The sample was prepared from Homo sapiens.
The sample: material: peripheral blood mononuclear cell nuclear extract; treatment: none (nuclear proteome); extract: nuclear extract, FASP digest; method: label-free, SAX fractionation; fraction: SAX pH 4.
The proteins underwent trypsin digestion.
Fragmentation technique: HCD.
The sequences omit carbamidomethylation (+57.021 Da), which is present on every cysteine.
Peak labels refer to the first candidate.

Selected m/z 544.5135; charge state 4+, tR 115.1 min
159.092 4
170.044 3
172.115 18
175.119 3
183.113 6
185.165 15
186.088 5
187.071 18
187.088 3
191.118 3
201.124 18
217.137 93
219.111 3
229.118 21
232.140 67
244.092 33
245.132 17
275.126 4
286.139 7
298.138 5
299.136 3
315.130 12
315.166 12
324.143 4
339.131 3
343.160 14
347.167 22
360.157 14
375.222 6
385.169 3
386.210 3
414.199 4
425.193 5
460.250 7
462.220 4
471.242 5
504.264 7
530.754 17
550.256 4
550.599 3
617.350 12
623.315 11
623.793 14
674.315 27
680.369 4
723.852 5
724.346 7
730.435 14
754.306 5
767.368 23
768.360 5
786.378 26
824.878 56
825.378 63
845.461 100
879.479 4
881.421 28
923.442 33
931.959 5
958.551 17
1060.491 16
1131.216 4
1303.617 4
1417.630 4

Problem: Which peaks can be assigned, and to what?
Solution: 232.140 [y2]; 825.378 [y13²⁺ iso1]; 824.878 [y13²⁺]; 923.442 [y7]; 244.092 [int GGE]; 881.421 [y14²⁺]; 674.315 [y10²⁺]; 786.378 [y6]; 767.368 [y12²⁺]; 347.167 [y3]; 530.754 [y8²⁺]; 1060.491 [y8]; 343.160 [int GGEV]; 623.793 [y9²⁺]; 315.130 [b4]; 623.315 [y5]; 286.139 [int GEV]; 460.250 [y4]; 425.193 [int TWH]; 723.852 [y11²⁺]; 186.088 [b3]; 414.199 [b5]; 550.256 [y13³⁺]; 159.092 [immonium W]; 462.220 [y7²⁺]; 175.119 [y1]

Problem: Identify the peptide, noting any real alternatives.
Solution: AGGEVIDSVTWHHYYLN[Deamidated]GR
Probability correct: 0.99

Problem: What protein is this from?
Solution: Heparanase (HPSE, Q9Y251), residues 285 to 303.